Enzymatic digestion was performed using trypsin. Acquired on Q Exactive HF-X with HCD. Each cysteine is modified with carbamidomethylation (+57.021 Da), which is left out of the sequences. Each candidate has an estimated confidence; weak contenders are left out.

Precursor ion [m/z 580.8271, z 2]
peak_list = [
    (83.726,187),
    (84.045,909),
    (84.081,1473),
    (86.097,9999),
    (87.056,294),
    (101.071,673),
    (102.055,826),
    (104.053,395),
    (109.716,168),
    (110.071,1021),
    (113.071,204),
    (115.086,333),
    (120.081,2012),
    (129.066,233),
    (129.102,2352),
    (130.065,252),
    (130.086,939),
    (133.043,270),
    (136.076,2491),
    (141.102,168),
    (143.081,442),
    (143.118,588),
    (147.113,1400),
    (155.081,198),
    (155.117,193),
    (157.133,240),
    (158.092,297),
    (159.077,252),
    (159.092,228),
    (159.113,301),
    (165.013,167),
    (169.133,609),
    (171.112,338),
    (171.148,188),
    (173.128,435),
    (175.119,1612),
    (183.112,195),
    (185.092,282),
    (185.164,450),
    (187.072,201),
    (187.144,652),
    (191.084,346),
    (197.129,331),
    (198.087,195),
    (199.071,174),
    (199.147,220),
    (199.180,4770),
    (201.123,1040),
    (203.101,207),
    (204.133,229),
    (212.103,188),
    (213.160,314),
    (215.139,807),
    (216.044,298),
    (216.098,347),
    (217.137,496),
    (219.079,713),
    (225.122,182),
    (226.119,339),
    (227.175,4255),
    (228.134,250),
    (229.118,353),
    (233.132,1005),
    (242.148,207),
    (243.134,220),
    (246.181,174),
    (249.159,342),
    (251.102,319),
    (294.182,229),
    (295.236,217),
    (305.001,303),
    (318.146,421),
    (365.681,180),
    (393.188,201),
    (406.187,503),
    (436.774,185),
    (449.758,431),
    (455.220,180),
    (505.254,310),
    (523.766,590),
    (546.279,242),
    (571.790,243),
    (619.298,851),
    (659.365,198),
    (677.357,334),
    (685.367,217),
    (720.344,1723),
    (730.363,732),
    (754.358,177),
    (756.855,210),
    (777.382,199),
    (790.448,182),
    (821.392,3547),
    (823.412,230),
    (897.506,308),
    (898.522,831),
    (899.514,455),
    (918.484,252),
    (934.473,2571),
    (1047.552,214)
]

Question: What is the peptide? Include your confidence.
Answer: LLITTNVCAR [99%]

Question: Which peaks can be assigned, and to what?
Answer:
86.097  immonium L/I
87.056  immonium N
133.043  immonium C(cam)
158.092  y(1)-17
175.119  y(1)
185.092  int TT-18
187.144  int IT-28
197.129  int IT-18
198.087  int TN-18
199.180  a(2)
203.101  int TT
215.139  int IT
216.098  int TN
227.175  b(2)
406.187  y(3)
505.254  y(4)
619.298  y(5)
720.344  y(6)
821.392  y(7)
934.473  y(8)
1047.552  y(9)

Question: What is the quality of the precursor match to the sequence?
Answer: The error is +1.1 ppm relative to the theoretical m/z of 580.8264.

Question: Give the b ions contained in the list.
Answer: b2.

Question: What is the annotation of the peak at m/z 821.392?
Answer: You are looking at y(7) at m/z 821.392, which corresponds to the last 7 residues (TTNVCAR), charge 1+.